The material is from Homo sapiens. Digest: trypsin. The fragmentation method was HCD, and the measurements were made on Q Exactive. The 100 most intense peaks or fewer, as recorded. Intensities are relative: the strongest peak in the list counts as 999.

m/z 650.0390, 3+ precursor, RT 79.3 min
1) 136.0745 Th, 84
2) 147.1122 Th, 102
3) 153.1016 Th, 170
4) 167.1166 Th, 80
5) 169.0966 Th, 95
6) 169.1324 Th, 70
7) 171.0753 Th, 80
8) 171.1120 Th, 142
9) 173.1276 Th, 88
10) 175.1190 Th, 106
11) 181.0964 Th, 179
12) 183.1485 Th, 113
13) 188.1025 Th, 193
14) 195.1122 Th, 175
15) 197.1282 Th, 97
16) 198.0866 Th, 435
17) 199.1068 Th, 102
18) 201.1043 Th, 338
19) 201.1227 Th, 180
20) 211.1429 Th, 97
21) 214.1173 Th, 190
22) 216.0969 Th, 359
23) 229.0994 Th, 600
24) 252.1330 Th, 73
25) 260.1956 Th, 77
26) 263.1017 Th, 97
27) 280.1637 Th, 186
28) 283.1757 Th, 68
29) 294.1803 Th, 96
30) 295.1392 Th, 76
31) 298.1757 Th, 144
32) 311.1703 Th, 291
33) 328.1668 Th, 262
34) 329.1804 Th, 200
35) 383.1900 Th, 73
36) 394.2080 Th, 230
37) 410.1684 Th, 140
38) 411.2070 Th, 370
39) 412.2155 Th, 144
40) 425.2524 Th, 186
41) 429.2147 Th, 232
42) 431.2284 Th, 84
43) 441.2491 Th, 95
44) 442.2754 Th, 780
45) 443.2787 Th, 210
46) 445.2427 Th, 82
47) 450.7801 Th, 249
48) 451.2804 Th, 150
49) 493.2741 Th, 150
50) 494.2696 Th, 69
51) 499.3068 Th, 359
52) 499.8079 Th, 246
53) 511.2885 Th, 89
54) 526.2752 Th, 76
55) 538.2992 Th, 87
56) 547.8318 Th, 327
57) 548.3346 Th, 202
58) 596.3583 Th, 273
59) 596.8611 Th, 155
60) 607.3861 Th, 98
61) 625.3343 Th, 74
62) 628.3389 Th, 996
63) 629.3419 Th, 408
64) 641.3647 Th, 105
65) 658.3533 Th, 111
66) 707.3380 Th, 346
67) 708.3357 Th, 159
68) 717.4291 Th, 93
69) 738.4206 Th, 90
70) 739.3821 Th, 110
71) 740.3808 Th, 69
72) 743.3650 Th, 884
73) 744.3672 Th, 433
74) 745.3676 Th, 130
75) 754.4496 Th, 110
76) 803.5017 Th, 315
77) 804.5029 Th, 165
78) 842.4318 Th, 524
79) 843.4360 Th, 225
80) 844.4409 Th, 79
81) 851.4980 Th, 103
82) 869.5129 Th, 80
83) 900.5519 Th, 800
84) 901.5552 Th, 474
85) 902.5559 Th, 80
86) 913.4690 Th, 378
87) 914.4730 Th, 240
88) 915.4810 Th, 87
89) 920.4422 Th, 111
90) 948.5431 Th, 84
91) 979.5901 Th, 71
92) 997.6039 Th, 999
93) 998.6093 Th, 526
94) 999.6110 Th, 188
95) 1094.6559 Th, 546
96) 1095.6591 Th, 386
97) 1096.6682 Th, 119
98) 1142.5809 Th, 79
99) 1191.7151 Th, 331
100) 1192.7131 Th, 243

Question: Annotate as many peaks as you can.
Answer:
y1 147.11
y2 260.20
y7 803.50
y8 900.55
y8^2 450.78
y9 997.60
y9^2 499.31
y10 1094.66
y10^2 547.83
y11 1191.72
y11^2 596.36
b2 216.10
b3 329.18
y9-H2O 979.59
b2-H2O 198.09
b3-H2O 311.17
b7-H2O 739.38
a2 188.10
int(VTP-H2O) 280.16
int(PPV) 294.18
int(VTP) 298.18
int(PMV) 328.17
int(PMVT) 429.21
int(PVFS) 431.23
int(IPMV) 441.25
int(PPPVF) 538.30
int(PPPVFS) 625.33
int(PPVFSL) 641.36
y8^2 13C 451.28
y9^2 13C 499.81
y10^2 13C 548.33
y11^2 13C 596.86
b7-H2O 13C 740.38
y7 13C 804.50
y8 13C 901.56
y8 13C2 902.56
y9 13C 998.61
y9 13C2 999.61
y10 13C 1095.66
y10 13C2 1096.67
y11 13C 1192.71

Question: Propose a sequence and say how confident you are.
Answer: {"NTIPMVTPPPPPVFSLLK": 0.99}
Another precursor seems to contribute: VNPTVFFDIAVDGEPLGR/3 at m/z 649.34, with y1 175.12, b2 214.12, b4 412.22, y4 442.28, b5 511.29, y6 628.34, b6 658.35, y7 743.37, y8 842.43, y9 913.47, b8 920.44